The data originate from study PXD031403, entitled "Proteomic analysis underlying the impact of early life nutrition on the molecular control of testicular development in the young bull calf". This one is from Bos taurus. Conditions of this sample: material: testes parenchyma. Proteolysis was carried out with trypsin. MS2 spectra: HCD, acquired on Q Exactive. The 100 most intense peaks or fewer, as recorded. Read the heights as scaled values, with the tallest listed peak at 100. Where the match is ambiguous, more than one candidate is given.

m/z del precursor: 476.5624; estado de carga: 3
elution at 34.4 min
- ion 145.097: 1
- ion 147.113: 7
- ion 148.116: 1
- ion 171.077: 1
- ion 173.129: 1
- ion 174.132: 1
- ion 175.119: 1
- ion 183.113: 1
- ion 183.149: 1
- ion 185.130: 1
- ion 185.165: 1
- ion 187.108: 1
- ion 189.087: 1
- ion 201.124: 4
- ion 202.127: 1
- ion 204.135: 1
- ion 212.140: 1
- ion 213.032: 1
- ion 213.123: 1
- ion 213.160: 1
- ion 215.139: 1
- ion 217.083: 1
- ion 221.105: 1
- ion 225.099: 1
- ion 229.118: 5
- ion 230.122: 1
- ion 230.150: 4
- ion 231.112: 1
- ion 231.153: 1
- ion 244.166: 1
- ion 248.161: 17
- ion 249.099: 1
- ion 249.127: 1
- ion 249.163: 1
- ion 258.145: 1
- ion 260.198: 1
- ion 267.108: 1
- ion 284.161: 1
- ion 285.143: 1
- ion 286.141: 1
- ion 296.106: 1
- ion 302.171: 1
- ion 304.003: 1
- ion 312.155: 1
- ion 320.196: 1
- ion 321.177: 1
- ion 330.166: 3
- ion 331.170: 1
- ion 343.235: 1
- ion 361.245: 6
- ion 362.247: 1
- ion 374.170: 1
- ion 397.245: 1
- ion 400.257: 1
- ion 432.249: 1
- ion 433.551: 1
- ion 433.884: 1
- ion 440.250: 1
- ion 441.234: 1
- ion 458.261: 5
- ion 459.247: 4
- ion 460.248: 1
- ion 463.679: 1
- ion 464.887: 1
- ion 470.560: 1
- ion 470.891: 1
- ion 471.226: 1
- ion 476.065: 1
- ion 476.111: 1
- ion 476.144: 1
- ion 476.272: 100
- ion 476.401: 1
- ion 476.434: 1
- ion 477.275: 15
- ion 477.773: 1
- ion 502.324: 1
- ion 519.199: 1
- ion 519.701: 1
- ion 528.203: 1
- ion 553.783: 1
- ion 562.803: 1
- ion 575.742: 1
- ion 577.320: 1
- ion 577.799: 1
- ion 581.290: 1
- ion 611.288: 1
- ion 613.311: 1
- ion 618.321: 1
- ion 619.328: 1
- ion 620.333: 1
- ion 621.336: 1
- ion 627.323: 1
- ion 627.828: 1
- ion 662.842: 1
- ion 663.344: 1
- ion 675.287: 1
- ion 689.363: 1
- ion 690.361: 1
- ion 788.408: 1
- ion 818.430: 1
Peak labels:
147.11: y1
260.20: y2
502.32: y4
320.20: y5 2+
581.29: y9 2+
433.55: y10 3+
267.11: b2
463.68: b7 2+
528.20: b8 2+
249.10: b2-H2O
519.20: b8-H2O 2+
575.74: b9-H2O 2+
470.56: prec-H2O 3+
148.12: y1 isotope
433.88: y10 3+ isotope
470.89: prec-H2O 3+ isotope
471.23: prec-H2O 3+ 2nd isotope
519.70: b8-H2O 2+ isotope
Possible sequences:
- EHC[Carbamidomethyl]TFNHELLK, probability 90%
Elemental formula: C62H94N18O19S
Calculated mass: 1426.6663 Da
Intensity explained: 6%
Bond coverage: 7 of 10
Protein: Nesprin-3 (SYNE3, A0AAA9SDZ4)